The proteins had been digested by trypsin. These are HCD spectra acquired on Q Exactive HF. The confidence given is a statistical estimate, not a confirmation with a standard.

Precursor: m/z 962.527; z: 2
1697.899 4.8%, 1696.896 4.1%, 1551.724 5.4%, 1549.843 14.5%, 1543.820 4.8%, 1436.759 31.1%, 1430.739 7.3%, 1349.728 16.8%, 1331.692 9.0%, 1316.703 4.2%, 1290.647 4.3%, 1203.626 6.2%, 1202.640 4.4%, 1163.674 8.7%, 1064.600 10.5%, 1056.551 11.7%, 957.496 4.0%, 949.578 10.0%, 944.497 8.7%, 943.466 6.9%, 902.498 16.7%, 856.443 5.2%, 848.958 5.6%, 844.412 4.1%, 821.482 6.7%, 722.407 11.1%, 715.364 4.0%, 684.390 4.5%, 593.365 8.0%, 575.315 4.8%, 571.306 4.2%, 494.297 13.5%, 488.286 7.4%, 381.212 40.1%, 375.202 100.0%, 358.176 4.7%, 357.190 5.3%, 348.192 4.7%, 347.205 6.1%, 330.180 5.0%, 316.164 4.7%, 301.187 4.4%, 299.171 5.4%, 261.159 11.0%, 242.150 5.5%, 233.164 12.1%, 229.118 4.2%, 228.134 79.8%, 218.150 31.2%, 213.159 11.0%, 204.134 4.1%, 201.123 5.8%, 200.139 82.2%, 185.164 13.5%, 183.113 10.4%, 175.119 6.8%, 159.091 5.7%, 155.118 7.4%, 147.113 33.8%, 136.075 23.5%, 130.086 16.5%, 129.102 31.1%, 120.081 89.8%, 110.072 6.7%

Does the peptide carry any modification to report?
No, nothing to report.

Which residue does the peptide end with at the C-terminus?
It is lysine (K).

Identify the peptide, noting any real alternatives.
{"NLFLSGEVDKVEVIYAK": "99%"}

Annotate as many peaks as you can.
375.202 b3, 120.081 imm(F), 200.139 a2, 228.134 b2, 381.212 y3, 147.113 y1, 218.150 y2, 129.102 y1-H2O, 1436.759 y13, 136.075 imm(Y), 1349.728 y12, 130.086 y1-NH3, 1549.843 y14, 185.164 int(VI-CO), 494.297 y4, 233.164 int(LF-CO), 722.407 y6, 213.159 int(VI), 261.159 int(LF), 1064.600 y9, 949.578 y8, 1331.692 b12, 1163.674 y10, 593.365 y5, 488.286 b4, 1430.739 b13, 821.482 y7, 347.205 a3, 201.123 y2-NH3, 848.958 y15 2+, 357.190 b3-H2O, 330.180 int(FLS-H2O), 575.315 b5, 1543.820 b14, 358.176 b3-NH3, 348.192 int(FLS), 1202.640 b11, 229.118 int(EV)

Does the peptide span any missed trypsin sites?
1, namely after K10.

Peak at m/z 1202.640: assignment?
The m/z 1202.640 peak is b11, meaning the first 11 residues (NLFLSGEVDKV), charge 1+.

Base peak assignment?
For m/z 375.202, the assignment is b3: the first 3 residues (NLF), charge 1+.